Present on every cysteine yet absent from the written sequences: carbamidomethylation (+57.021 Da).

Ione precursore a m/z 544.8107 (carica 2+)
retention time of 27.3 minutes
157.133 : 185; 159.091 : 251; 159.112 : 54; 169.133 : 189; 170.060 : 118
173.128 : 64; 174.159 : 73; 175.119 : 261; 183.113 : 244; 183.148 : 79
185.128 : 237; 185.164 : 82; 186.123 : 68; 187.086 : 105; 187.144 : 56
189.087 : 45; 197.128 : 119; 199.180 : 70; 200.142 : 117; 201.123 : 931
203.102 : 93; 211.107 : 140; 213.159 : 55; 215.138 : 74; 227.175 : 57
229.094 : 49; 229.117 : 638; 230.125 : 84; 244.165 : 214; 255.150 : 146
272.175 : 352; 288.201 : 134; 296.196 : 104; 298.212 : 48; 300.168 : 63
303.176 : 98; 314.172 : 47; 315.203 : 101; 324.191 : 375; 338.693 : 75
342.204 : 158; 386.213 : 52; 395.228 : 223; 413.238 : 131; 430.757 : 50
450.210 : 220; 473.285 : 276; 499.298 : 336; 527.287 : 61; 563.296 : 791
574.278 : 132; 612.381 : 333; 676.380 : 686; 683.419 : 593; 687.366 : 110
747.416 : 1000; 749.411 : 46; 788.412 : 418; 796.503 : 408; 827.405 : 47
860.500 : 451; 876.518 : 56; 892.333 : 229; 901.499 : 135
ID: EVIAILM[Oxidation]QR
Chance of being right: 99%
Modified residues: oxidation on M7
Monoisotopic mass: 1087.6060 Da
Explained intensity: 66%
Measured neutral mass: 1087.607 Da
Stretches of unproven order: E1-V2
Assigned peaks: int. IA-CO 157.133; y1 175.119; int. IA 185.128; int. VI-CO 185.164; int. IL-CO 199.180; a2 201.123; b2-H2O 211.107; int. VI 213.159; int. IL 227.175; b2 229.117; int. IAI 298.212; y2 303.176; b3-H2O 324.191; y5²⁺ 338.693; b3 342.204; y3-CH4SO 386.213; b4-H2O 395.228; b4 413.238; y7²⁺ 430.757; y3 450.210; y4-CH4SO 499.298; y4 563.296; y5-CH4SO 612.381; y5 676.380; y6-CH4SO 683.419; y6 747.416; y7-CH4SO 796.503; y7 860.500

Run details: The material is from Nicotiana benthamiana. Recorded for this sample: material: leaf; treatment: biotin labelling; time: 2 h; extract: streptavidin enrichment of biotinylated proteins. Proteolysis: trypsin. For these measurements the instrument was Q Exactive and fragmentation was done by HCD.